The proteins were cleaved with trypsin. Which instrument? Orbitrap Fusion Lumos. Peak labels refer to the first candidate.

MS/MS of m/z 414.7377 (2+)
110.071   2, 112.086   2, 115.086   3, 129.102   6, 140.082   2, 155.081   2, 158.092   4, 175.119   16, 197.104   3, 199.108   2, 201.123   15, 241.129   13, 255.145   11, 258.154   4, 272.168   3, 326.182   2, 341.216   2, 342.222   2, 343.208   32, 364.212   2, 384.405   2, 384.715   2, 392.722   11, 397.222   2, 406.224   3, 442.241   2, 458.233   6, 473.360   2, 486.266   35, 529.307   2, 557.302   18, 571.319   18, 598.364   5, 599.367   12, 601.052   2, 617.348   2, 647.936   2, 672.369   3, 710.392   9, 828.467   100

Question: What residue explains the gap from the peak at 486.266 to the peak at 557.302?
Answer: Subtraction gives 71.036, which matches the residue mass of alanine (A) (71.037).

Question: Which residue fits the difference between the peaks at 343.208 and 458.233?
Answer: Here the gap is 115.025, a match for aspartate (D) with its residue mass of 115.027.

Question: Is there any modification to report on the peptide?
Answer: No reportable modification.

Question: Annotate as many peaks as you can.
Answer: 112.086 imm R-NH3, 158.092 y1-NH3, 175.119 y1, 241.129 b2-NH3, 255.145 y2-NH3, 258.154 b2, 272.168 y2, 326.182 y3-NH3, 343.208 y3, 364.212 y6++, 406.224 precursor-NH3++, 458.233 y4, 486.266 b4, 529.307 a5, 557.302 b5, 571.319 y5, 710.392 y6-NH3, 828.467 precursor

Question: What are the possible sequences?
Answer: TRLDAPR (99%)

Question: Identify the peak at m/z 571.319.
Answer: The peak at m/z 571.319 is y5: the last 5 residues (LDAPR), charge 1+.